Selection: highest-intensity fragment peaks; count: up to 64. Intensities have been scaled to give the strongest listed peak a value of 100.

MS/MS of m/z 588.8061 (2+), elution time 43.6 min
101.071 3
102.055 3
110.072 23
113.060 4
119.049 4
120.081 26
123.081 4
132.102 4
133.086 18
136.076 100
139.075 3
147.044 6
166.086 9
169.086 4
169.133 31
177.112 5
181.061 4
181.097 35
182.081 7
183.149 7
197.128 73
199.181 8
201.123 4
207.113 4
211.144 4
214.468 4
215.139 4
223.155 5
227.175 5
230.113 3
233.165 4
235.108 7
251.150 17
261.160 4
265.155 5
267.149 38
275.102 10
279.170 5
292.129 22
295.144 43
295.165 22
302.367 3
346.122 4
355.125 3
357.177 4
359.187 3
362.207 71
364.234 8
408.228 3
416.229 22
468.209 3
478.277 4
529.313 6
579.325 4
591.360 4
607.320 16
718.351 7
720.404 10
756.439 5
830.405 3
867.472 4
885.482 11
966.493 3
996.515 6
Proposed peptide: YQENLLHIF 99%
Modifications: none | Calculated monoisotopic mass: 1175.5975 Da | Mass error: +0.1 ppm | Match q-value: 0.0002 | Measured neutral mass: 1175.598 Da | Termini: one end was not made by the enzyme | Order taken from the database: Y1-Q2, N4-L5
Ions assigned:
101.071  immonium Q
102.055  immonium E
110.072  immonium H
120.081  immonium F
136.076  immonium Y
166.086  y1
261.160  y2-H2O
275.102  b2-NH3
279.170  y2
292.129  b2
357.177  int(ENL)
364.234  int(LLH)
416.229  y3
478.277  int(NLLH)
529.313  y4
756.439  y6
867.472  y7-H2O
885.482  y7
996.515  y8-NH3

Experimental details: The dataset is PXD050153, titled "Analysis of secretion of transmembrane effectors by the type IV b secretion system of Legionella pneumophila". Species of origin: Legionella pneumophila. The proteins were cleaved with trypsin. MS/MS on Q Exactive, fragmentation by HCD.